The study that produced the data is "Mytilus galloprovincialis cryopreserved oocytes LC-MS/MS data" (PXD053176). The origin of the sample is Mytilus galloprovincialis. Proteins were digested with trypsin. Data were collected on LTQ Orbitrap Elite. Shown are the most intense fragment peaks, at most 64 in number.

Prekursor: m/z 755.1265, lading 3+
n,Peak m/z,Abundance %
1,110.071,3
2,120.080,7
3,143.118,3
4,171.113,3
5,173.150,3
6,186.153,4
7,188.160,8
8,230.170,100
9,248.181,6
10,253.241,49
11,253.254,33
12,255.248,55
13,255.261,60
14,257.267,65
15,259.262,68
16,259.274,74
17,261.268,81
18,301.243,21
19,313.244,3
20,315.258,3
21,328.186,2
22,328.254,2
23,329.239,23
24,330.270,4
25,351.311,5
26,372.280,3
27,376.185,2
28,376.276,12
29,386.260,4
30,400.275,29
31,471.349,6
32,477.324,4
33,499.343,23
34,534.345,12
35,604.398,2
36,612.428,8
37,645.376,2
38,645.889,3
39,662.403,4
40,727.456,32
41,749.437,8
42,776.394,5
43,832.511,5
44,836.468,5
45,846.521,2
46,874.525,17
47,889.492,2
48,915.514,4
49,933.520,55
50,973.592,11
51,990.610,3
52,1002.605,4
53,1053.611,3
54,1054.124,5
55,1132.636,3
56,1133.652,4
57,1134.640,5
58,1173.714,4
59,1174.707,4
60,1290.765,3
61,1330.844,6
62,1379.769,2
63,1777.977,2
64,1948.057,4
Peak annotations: 376.276 -> y(1), 477.324 -> y(2), 534.345 -> y(3), 662.403 -> y(4), 749.437 -> y(5), 836.468 -> y(6), 933.520 -> y(7), 645.889 -> y(8)++, 329.239 -> b(1), 400.275 -> b(2), 499.343 -> b(3), 612.428 -> b(4), 727.456 -> b(5), 874.525 -> b(6), 973.592 -> b(7), 1330.844 -> b(8), 645.376 -> y(4)-NH3, 915.514 -> y(7)-H2O, 301.243 -> a(1), 372.280 -> a(2), 471.349 -> a(3), 328.186 -> int VLD, 376.185 -> int LDF, 604.398 -> int FVK[TMT6plex], 120.080 -> immonium F, 230.170 -> cleaved tag
Interpretation: [TMT6plex]-VAVLDFVK[TMT6plex]PSSQGTK[TMT6plex]
Conf.: confident, 99%
Precursor mass error: +0.9 ppm
Cleavages seen: 14 of 14
Protein: thioredoxin-disulfide reductase (NADPH) (MGAL_10B034914, A0A8B6FNI6)
Order not shown by the fragments: none